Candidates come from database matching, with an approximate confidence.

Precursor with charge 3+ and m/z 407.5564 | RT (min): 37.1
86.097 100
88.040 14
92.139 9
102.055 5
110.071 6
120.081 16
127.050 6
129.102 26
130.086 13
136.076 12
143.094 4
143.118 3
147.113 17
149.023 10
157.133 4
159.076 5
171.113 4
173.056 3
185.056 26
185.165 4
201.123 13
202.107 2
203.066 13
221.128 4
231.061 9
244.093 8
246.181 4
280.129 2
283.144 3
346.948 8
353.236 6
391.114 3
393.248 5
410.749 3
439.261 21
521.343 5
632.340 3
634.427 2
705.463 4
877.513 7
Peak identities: imm L/I 86.10; a1 88.04; imm F 120.08; y1-18 129.10; y1-17 130.09; internal IG-28 143.12; y1 147.11; internal IG 171.11; internal GD 173.06; a2 203.07; b2 231.06; internal GDA 244.09; y2 246.18; y6(2+) 353.24; y3 393.25; y7(2+) 410.75; y8(2+) 439.26; y4 521.34; y5 634.43; y6 705.46; y8 877.51
Hits: {"DDIGDALKFVK": "99%"}
Mods: none | Elemental formula: C55H89N13O18 | Monoisotopic mass: 1219.6449 Da | Precursor mass error: +2.1 ppm | Intensity explained: 69% | Bond coverage: 9 of 10 | Measured neutral mass: 1219.647 Da

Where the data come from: Sample origin: Roseburia intestinalis L1-82. The sample: strain: L1-82; genome: PRJNA30005; medium: YCFA with 0.5% glucose; time: mid-exponential phase. Digestion: trypsin. For these measurements the instrument was Q Exactive and fragmentation was done by HCD.